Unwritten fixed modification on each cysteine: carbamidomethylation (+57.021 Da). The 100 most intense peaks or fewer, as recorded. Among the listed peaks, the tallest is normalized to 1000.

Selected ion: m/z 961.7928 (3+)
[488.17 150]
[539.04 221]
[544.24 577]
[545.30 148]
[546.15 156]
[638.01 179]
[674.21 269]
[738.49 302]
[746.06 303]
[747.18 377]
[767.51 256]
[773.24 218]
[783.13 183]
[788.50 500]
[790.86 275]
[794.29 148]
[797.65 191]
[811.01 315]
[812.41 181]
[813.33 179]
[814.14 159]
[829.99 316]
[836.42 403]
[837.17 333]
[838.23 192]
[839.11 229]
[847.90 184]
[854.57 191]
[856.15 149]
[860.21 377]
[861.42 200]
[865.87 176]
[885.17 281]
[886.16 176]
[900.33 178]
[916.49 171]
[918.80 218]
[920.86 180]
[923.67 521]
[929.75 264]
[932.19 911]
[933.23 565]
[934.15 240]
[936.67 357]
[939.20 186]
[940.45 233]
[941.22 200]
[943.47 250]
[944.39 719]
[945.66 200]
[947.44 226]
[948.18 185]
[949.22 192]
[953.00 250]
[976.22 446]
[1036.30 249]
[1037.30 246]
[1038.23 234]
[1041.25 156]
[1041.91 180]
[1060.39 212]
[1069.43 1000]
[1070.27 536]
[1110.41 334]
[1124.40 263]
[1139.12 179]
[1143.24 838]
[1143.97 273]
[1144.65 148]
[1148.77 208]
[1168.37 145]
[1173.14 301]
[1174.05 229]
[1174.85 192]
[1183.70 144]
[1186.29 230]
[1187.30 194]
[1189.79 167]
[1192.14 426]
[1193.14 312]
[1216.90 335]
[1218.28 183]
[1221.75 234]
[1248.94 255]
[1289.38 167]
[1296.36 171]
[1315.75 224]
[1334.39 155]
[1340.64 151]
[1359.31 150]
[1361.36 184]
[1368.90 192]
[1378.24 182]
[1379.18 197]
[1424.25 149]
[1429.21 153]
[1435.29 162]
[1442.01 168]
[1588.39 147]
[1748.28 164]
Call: AAEEVVFGEPEVTTGASSDLQQVSSM[Oxidation]AK
Confidence: very likely, 90%
Competing matches: none close
Modified residues: oxidation on M26 | Elemental formula: C121H195N31O48S | Theoretical neutral mass: 2882.3491 Da | Mass error: +2.6 ppm | Share of listed intensity explained: 19% | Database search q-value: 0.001 | Taxon: Ceratopteris richardii
Assignments:
- b_16^2, 794.29
- b_9, 932.19
- b_9 iso1, 933.23
- b_19^2, 939.20
- y_19^2, 976.22
- y_20^2, 1041.25
- y_21^2, 1069.43
- y_22^2, 1143.24
- b_23^2, 1173.14
- b_24^2, 1216.90
- b_13-H2O, 1340.64

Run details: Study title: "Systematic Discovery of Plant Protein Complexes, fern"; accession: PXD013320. Source species: Ceratopteris richardii. Experimental condition: run type: fraction series; material: frond extract; extract: native extract, size exclusion chromatography. Digested with trypsin. Analysis was carried out on Orbitrap Fusion. Expect fragment mass errors of up to 0.5 m/z.